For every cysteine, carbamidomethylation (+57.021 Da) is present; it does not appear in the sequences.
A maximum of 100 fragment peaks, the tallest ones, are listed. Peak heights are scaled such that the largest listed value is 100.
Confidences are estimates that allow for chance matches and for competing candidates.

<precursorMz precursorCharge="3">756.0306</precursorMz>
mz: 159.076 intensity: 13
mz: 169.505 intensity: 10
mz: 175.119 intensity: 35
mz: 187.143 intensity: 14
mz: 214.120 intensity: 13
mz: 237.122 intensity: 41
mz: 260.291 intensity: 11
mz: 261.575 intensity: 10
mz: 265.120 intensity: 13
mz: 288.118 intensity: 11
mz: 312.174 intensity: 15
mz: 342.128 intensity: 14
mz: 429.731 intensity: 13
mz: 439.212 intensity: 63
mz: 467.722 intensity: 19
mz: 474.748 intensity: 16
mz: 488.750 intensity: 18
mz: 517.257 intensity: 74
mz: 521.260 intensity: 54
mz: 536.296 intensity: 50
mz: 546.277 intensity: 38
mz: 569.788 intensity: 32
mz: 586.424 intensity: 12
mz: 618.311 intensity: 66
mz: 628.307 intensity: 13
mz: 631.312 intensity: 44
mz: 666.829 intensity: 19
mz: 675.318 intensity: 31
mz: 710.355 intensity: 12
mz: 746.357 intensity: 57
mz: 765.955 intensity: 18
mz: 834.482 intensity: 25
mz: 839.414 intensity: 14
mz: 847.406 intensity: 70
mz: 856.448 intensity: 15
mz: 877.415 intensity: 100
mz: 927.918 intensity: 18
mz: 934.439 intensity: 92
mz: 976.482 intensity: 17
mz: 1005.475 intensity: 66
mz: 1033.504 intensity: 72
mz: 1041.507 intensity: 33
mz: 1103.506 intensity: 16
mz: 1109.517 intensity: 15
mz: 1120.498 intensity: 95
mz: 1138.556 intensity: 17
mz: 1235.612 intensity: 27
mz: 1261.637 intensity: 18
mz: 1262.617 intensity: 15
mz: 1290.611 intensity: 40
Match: HRELPEDVGLDASTAESFHR
Confidence in the match: near certain
Mods: none
Formula: C96H148N30O34
Mass error: -3.3 ppm
Cleavages seen: 13 of 19
Observed mass: 2265.070 Da
What each peak is:
  175.119 y1
  312.174 y2
  546.277 y4
  675.318 y5
  746.357 y6
  847.406 y7
  934.439 y8
  467.722 y8++
  1005.475 y9
  1120.498 y10
  1290.611 y12
  536.296 b4
  877.415 b7
  439.212 b7++
  976.482 b8
  488.750 b8++
  1033.504 b9
  517.257 b9++
  631.312 b11++
  666.829 b12++
  710.355 b13++
  159.076 int(AS)
  288.118 int(AES)
  342.128 int(PED)

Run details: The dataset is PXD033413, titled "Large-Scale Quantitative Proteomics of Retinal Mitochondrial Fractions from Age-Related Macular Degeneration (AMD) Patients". The sample was taken from Homo sapiens. Recorded for this sample: material: retinal pigment epithelium, organelle-enriched fraction; clinical group: early AMD (Minnesota Grading System stage 2). The proteins underwent trypsin digestion. Which instrument? Orbitrap Fusion Lumos.